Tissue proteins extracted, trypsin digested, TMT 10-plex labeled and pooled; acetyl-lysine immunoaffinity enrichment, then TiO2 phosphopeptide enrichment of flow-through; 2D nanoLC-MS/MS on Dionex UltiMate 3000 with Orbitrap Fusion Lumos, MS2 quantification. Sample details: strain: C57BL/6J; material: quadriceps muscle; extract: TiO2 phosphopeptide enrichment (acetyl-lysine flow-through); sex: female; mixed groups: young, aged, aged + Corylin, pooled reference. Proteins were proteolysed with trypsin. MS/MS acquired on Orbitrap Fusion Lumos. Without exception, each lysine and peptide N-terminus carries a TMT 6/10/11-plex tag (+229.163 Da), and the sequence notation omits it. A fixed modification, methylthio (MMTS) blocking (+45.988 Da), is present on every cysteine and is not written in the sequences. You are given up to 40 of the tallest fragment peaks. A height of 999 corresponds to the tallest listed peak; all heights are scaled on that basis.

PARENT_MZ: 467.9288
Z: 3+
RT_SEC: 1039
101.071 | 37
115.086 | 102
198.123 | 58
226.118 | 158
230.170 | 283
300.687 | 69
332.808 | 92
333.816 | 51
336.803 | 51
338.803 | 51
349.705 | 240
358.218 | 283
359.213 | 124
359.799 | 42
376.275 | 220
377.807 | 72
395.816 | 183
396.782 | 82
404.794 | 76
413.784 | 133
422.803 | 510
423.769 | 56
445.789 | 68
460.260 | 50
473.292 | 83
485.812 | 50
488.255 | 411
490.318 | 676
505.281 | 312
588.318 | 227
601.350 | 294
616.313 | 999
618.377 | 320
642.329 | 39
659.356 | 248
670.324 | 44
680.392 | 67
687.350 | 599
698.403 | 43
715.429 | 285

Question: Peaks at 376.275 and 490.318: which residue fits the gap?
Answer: The interval measures 114.043 and matches asparagine (N), residue mass 114.043.

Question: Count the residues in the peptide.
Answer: 8 amino acid residues.

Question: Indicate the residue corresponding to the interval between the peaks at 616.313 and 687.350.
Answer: Gap of 71.037 observed, consistent with residue mass 71.037 for alanine (A).

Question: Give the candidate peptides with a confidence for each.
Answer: EEQAPQNK
ID confidence: 0.99

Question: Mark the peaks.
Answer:
376.275	y(1)
490.318	y(2)
618.377	y(3)
715.429	y(4)
358.218	y(4)^2
359.213	b(1)
488.255	b(2)
616.313	b(3)
687.350	b(4)
473.292	y(2)-17
601.350	y(3)-17
698.403	y(4)-17
349.705	y(4)-17^2
670.324	b(4)-17
460.260	a(2)
588.318	a(3)
659.356	a(4)
198.123	int PQ-28
226.118	int PQ
101.071	Imm-Q
230.170	whole tag

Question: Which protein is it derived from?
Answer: L-lactate dehydrogenase A chain (Ldha, P06151), residues 15 to 22.